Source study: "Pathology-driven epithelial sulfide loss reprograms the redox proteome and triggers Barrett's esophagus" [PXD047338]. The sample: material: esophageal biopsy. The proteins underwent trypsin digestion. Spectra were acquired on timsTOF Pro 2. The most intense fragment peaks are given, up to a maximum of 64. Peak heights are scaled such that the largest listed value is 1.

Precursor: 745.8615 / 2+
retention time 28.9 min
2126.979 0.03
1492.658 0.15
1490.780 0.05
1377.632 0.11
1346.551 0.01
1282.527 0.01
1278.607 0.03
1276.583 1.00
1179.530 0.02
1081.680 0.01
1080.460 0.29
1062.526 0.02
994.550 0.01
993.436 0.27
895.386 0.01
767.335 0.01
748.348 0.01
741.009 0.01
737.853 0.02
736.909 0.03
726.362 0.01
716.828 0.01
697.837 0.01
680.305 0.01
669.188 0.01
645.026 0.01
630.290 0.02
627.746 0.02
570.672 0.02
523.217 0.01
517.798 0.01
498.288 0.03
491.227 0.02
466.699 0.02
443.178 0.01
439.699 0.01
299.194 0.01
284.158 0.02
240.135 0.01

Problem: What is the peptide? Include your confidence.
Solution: LTPVSPESSSTEEK (confidence 0.99)

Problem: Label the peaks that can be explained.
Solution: 680.31 (y(6)) | 767.34 (y(7)) | 993.44 (y(9)) | 1080.46 (y(10)) | 1179.53 (y(11)) | 1276.58 (y(12)) | 1377.63 (y(13)) | 498.29 (b(5)) | 284.16 (int PVS)

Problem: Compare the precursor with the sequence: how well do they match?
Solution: The theoretical m/z is 745.8647, which gives an error of -4.2 ppm.